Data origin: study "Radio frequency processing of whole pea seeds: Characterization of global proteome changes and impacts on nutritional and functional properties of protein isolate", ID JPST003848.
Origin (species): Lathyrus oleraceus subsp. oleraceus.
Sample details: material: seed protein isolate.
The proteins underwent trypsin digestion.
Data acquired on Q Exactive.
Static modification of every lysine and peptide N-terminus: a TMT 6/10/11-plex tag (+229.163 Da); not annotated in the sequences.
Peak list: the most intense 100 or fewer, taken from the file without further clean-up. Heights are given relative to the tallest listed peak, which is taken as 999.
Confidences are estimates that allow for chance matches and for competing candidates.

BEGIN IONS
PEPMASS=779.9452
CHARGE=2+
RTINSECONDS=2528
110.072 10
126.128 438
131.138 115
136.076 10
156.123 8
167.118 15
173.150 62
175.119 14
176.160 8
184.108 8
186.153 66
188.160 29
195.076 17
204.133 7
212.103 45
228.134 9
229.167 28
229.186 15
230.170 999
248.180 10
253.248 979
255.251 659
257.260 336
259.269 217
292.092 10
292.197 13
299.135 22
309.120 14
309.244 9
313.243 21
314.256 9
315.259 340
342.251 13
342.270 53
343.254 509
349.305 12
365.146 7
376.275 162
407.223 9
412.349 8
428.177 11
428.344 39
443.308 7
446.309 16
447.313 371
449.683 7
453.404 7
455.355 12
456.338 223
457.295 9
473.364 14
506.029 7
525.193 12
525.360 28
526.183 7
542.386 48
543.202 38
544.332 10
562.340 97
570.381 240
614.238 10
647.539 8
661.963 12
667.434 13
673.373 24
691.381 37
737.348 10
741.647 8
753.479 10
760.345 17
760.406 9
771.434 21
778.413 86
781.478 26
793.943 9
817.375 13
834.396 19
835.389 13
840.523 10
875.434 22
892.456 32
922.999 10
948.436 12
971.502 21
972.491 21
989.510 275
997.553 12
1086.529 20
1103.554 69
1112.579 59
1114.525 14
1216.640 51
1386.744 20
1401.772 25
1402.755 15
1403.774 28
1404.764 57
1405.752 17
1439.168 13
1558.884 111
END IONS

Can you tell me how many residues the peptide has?
Its length is 10 residues.

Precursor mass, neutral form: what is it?
That works out to 1557.876 Da: (m/z − 1.00728) × 2.

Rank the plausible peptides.
* IINPNSEDAK (prob. 0.99)

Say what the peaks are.
ion	m/z
intact tag	230.170
b1	343.254
reporter ion	126.128
y2	447.313
a1	315.259
y7	989.510
b3	570.381
b2	456.338
y1	376.275
reporter ion	131.138
parent	1558.884
y3	562.340
y8	1103.554
b8	1112.579
y9	1216.640
a3	542.386
a2	428.344
int(PNSED)	543.202
y4	691.381
y6	892.456
y4-H2O	673.373
y6-NH3	875.434
int(PNS)	299.135
parent-NH3^2	771.434
y7-H2O	971.502
y7-NH3	972.491
y8-NH3	1086.529
b4	667.434
b7	997.553
int(PNSE)	428.177
y3-H2O	544.332
int(PNSEDA)	614.238
y5-H2O	760.406

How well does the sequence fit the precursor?
Calculation gives m/z 779.9457, hence an error of -0.6 ppm.

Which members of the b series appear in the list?
b1, b2, b3, b4, b7 and b8.

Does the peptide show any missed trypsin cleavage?
Missed cleavages: none.

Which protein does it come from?
26S proteasome regulatory subunit 7 (KIW84_045619, A0A9D4XKM9, Pisum sativum), residues 94 to 103.